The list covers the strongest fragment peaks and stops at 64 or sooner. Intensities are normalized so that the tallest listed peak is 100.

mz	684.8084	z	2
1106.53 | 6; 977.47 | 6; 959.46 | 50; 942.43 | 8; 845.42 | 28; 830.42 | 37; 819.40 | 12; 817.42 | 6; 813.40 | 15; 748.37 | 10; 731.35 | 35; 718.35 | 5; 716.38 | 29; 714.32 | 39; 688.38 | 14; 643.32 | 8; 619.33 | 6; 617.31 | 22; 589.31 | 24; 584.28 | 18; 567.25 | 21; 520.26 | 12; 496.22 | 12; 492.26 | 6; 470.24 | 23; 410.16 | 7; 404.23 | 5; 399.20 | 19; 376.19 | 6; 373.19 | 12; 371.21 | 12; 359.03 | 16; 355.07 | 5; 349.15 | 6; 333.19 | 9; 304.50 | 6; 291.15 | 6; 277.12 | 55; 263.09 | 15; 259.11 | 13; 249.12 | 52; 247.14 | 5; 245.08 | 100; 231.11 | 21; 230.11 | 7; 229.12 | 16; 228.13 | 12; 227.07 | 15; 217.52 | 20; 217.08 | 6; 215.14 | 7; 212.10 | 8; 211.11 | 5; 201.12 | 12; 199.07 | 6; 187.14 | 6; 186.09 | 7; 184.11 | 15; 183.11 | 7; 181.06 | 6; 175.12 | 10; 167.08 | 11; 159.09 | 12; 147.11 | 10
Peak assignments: 263.09: y2+ +ED, 410.16: y3+ +F, 212.10: b2+ +NP, 584.28: b6+, 731.35: b7+ +F, 830.42: b8+ +V, 959.46: b9+ +E, 1106.53: b10+ +F, 245.08: y2-H2O+, 291.15: b3-H2O+, 349.15: b4-NH3+, 496.22: b5-NH3+, 567.25: b6-NH3+, 714.32: b7-NH3+, 813.40: b8-NH3+, 942.43: b9-NH3+, 184.11: a2+, 373.19: PGFA internal, 376.19: FVE internal, 399.20: PPGF internal, 470.24: PPGFA internal, 520.26: PGFAF internal, 617.31: PPGFAF internal, 619.33: PGFAFV internal
Peptide: NPPGFAFVEFED
Assignment confidence: 99%
Formula: C65H85N13O20 | Precursor error: -0.8 ppm | Backbone bonds with an ion: 6 of 11 | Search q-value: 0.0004 | Measured neutral mass: 1367.602 Da | Specificity: one end was not made by the enzyme

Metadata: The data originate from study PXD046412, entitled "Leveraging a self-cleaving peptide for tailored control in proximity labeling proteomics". The origin of the sample is Homo sapiens. Sample details: material: cells; extract: streptavidin pull-down of biotinylated proteins. The proteins had been digested by trypsin. The spectra were recorded on Q Exactive HF. Fragment peaks have been charge-reduced to 1+ wherever their charge could be determined.